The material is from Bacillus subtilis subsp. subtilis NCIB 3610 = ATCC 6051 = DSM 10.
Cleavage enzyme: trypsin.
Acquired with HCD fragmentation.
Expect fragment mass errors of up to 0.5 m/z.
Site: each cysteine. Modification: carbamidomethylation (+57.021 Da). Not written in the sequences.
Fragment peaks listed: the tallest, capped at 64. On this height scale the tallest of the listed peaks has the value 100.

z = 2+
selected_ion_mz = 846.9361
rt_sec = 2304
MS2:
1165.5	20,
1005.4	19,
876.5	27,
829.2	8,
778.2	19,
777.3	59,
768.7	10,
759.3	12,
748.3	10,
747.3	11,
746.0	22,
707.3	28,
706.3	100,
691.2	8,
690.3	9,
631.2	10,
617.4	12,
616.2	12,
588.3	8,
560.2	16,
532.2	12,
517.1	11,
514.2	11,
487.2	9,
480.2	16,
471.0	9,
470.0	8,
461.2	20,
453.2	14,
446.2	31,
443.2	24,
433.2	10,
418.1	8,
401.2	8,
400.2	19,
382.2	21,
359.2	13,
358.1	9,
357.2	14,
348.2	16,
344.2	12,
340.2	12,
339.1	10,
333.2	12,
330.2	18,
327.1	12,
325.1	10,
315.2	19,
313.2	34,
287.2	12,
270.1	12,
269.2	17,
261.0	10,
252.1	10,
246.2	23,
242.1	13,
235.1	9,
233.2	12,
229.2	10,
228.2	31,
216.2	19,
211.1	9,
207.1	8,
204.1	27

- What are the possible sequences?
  {"AIQSAGCEVAPYSIVK": "99%"}

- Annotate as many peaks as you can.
  y2	246.2
y3	359.2
y4	446.2
y6	706.3
y7	777.3
y8	876.5
y9	1005.4
y10	1165.5
b3	313.2
b4	400.2
b5	471.0
y2-H2O	228.2
b4-H2O	382.2
b5-H2O	453.2
a5	443.2
y6 iso1	707.3
y7 iso1	778.2

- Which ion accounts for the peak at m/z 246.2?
  That peak, m/z 246.2, is y2: the last 2 residues (VK), charge 1+.

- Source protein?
  N5-carboxyaminoimidazole ribonucleotide synthase (purK, P12045), residues 114 to 129.

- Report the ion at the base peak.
  Ion y6 is the peak at m/z 706.3: the last 6 residues (PYSIVK), charge 1+.

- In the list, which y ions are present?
  y2, y3, y4, y6, y7, y8, y9 and y10.